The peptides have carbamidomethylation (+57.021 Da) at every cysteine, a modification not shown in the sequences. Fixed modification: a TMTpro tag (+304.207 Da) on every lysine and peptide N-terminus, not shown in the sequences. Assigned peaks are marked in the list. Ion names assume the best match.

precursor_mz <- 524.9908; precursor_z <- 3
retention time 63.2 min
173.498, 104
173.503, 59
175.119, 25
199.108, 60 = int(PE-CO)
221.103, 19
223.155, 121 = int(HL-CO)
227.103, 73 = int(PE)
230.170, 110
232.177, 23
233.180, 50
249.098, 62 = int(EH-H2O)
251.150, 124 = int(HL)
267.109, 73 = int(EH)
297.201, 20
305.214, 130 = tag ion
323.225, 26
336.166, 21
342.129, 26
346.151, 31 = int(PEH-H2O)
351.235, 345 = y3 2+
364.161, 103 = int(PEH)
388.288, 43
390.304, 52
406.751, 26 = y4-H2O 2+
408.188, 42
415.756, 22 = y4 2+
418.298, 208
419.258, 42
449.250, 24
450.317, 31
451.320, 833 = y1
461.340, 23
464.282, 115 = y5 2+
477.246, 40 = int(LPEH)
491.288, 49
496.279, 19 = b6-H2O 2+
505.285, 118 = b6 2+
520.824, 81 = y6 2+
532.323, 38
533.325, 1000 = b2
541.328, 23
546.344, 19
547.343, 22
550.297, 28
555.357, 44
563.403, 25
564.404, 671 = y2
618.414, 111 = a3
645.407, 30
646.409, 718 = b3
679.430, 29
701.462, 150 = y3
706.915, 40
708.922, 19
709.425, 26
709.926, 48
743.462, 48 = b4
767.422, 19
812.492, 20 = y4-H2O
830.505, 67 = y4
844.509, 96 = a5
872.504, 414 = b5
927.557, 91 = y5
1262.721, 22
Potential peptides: {"DLLPEHLK": "95%"}
Modifications: only the fixed ones | Monoisotopic mass: 1571.9532 Da | Matched intensity: 80% | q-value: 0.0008

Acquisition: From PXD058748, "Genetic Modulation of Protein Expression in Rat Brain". Species: Rattus norvegicus. Enzyme: trypsin. Instrument: Orbitrap Fusion (fragmentation by HCD).